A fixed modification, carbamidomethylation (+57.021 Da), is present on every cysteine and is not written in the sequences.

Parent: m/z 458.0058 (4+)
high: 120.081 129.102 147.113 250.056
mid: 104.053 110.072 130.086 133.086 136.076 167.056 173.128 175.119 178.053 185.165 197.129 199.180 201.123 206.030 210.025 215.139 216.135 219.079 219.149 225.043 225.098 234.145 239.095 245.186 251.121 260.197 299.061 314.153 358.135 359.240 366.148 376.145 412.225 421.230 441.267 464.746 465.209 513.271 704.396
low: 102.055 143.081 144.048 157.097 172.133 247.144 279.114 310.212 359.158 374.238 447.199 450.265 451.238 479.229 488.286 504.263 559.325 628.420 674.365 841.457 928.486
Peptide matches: {"LSMFVLLPSHSKDNLK": 0.99}
Mods: none; Theoretical neutral mass: 1827.9917 Da; Taxon: Homo sapiens; Observed mass: 1827.994 Da; Stretches of unproven order: L1-S2, M3-F4, V5-L7, S11-D13
Matched peaks:
147.113 y1
260.197 y2
374.238 y3
704.396 y6
841.457 y7
421.230 y7++
928.486 y8
464.746 y8++
513.271 y9++
201.123 b2
479.229 b4
129.102 y1-H2O
130.086 y1-NH3
412.225 y7-H2O++
504.263 y9-H2O++
314.153 b3-H2O
173.128 a2
451.238 a4
366.148 internal SMF
104.053 imm(M)
110.072 imm(H)
120.081 imm(F)

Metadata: The sample was obtained from Homo sapiens. Sample conditions: material: peripheral blood mononuclear cells; treatment: untreated control; extract: cytoplasmic proteins; method: LC-MS/MS, Q Exactive. Proteins were subjected to digestion with trypsin. Method used for fragmentation: HCD.